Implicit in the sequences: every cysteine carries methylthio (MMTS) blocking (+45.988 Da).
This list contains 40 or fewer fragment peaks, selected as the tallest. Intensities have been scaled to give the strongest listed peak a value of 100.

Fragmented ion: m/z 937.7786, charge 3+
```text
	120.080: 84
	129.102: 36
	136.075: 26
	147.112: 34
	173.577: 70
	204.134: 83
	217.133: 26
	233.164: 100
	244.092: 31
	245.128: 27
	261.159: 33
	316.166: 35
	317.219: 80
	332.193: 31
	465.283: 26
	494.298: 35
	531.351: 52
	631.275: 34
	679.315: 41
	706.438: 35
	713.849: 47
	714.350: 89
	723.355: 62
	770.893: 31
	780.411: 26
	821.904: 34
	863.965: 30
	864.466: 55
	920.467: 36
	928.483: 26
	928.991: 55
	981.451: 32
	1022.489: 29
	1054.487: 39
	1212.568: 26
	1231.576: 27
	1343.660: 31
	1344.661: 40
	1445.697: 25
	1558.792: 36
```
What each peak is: 147.112 is y1 +K | 204.134 is y2 +G | 332.193 is y3 +Q | 1054.487 is y18 2+ | 261.159 is b2 +FI | 129.102 is y1-H2O | 1022.489 is y18-CH4SO 2+ | 233.164 is a2 | 120.080 is immonium F
Candidate peptides:
1. FIQDSIFGLCPHM[Oxidation]TEDNKDLIQGK 0.60
Precursor neutral mass: 2810.314 Da

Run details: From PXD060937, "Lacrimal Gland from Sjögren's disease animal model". Sample organism: Mus musculus. Sample conditions: material: lacrimal gland; strain: NOR/LtJ (NOD-derived); health: Sjögren's disease model (dry eye); time: 38 weeks of age; extract: urea lysate, S-Trap tryptic digest. Protease used: trypsin. Instrument: Orbitrap Fusion ETD (fragmentation by HCD).